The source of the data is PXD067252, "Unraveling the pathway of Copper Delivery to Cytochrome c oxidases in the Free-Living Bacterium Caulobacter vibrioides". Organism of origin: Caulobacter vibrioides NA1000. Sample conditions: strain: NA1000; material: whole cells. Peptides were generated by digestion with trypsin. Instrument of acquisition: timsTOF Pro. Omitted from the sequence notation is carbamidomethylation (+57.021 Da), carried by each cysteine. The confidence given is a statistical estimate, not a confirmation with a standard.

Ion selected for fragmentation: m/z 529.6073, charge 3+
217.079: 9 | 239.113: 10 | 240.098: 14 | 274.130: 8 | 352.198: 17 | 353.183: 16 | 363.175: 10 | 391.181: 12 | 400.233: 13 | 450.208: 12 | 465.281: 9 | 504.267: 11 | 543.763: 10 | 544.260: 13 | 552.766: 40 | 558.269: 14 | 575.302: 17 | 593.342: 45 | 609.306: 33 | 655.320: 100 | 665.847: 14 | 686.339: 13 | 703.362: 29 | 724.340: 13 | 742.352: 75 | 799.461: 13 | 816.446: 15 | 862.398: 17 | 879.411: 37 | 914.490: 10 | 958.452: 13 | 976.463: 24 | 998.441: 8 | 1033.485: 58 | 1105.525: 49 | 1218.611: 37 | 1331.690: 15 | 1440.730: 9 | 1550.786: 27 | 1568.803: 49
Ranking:
* QQIIAGPHSPGYYR (99%)
Formula: C72H107N21O20 | Calculated monoisotopic mass: 1585.8001 Da | Precursor error: -0.0 ppm | Intensity explained: 62% | Organism: Caulobacter vibrioides | Neutral mass: 1585.800 Da
Peak labels: 558.269 [y4] | 655.320 [y5] | 742.352 [y6] | 879.411 [y7] | 976.463 [y8] | 1033.485 [y9] | 552.766 [y10++] | 609.306 [y11++] | 665.847 [y12++] | 724.340 [y6-H2O] | 958.452 [y8-H2O] | 543.763 [y10-H2O++] | 1440.730 [y13-H2O] | 239.113 [b2-H2O] | 240.098 [b2-NH3] | 352.198 [b3-H2O] | 353.183 [b3-NH3] | 465.281 [b4-H2O] | 593.342 [b6-H2O] | 914.490 [b9-H2O] | 363.175 [internal-AGPH] | 544.260 [y10-H2O++ isotope]